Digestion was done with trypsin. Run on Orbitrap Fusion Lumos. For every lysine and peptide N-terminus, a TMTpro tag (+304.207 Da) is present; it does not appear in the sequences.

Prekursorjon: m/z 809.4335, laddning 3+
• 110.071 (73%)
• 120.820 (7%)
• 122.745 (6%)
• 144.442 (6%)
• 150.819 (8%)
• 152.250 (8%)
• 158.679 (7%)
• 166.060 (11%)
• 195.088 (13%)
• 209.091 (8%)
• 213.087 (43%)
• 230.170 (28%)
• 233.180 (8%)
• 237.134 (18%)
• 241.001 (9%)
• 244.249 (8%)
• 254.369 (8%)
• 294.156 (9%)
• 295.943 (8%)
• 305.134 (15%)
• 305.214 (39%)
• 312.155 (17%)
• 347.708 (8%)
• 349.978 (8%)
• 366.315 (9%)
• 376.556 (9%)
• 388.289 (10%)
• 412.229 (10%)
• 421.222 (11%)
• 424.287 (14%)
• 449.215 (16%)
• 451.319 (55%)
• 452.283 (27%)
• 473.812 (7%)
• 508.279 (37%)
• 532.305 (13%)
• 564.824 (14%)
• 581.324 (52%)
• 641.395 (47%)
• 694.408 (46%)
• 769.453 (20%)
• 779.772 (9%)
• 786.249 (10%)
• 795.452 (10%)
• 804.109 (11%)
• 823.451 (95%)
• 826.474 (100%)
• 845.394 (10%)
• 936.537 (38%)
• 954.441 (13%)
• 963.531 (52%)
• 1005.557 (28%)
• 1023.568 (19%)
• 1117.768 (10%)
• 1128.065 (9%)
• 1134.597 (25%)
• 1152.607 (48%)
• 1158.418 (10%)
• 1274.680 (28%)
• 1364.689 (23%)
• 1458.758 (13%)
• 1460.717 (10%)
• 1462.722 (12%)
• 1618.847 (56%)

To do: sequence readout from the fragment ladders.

Neutral precursor mass: 2425.279 Da, from m/z 809.4335 at charge 3+.

y ions read from the C-terminal end; the starting point is water plus a proton (19.018):
y1 451.319: +432.301 = K(+304.21)
y2 641.395: +190.076 = W(+3.99)
y3 769.453: +128.058 = Q
y4 826.474: +57.021 = G
y5 963.531: +137.057 = H
y? 1274.680: +311.149 = an open gap
Beyond the last y ion, up to the whole peptide (MH+): 1151.61 = an open gap

We read the b series from the N-terminus, starting from a proton (1.007):
b1 452.283: +451.276 = F with the terminal +304.21
b2 581.324: +129.041 = E
b3 694.408: +113.084 = L/I
b4 823.451: +129.043 = E
b5 936.537: +113.086 = L/I
b6 1023.568: +87.031 = S
b7 1152.607: +129.039 = E
b9 1364.689: +212.082 = a gap that could be D + P

Joining the ladders at b 1364.689 and y 963.531: 99.07 = V

From these steps alone: FELELSE[212.082 Da]VHGQW[Trp->Kynurenin]K. Leu and Ile weigh the same, so both are written L.

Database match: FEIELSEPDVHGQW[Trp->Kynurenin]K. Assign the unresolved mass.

The gap of 212.082 is PD, calculated 212.080.
The whole peptide comes to 2425.277 Da, against 2425.279 measured.

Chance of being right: 90%
Assignments:
451.32	y1
641.40	y2
769.45	y3
826.47	y4
963.53	y5
1274.68	y8
452.28	b1
581.32	b2
694.41	b3
823.45	b4
936.54	b5
1023.57	b6
1152.61	b7
1364.69	b9
1005.56	b6-H2O
1134.60	b7-H2O
424.29	a1
795.45	a4
195.09	int(HG)
213.09	int(PD)
237.13	int(VH)
294.16	int(VHG)
312.16	int(PDV)
449.22	int(PDVH)
110.07	immonium H
305.21	cleaved tag